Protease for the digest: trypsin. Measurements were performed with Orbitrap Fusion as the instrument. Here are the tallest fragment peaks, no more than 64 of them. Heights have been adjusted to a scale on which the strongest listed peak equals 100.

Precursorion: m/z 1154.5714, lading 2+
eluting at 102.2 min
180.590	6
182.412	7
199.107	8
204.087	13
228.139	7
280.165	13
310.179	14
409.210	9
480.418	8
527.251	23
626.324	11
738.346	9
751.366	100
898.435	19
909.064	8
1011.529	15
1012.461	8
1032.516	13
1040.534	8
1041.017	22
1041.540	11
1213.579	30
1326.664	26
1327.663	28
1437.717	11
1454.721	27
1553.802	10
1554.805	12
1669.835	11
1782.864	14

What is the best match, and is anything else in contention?
VEPTVNDVQLSDLFPNTEYK (prob. 99%)

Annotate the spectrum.
m/z 199.11: internal PT
m/z 310.18: y2
m/z 409.21: b4-H2O
m/z 527.25: internal PTVND
m/z 751.37: y6
m/z 898.44: y7
m/z 1011.53: y8
m/z 1213.58: y10
m/z 1326.66: y11
m/z 1327.66: y11 isotope
m/z 1454.72: y12
m/z 1553.80: y13
m/z 1554.81: y13 isotope
m/z 1782.86: y15

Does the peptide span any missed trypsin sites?
No site was missed.

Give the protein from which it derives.
Collagen alpha-1(XII) chain (COL12A1, A0A4X1UX90), residues 1524 to 1543; number of other genes with the same peptide: 1.

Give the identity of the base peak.
That peak, m/z 751.366, is y6: the last 6 residues (PNTEYK), charge 1+.

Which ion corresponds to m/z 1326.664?
m/z 1326.664 is identified as y11, representing the last 11 residues (LSDLFPNTEYK), charge 1+.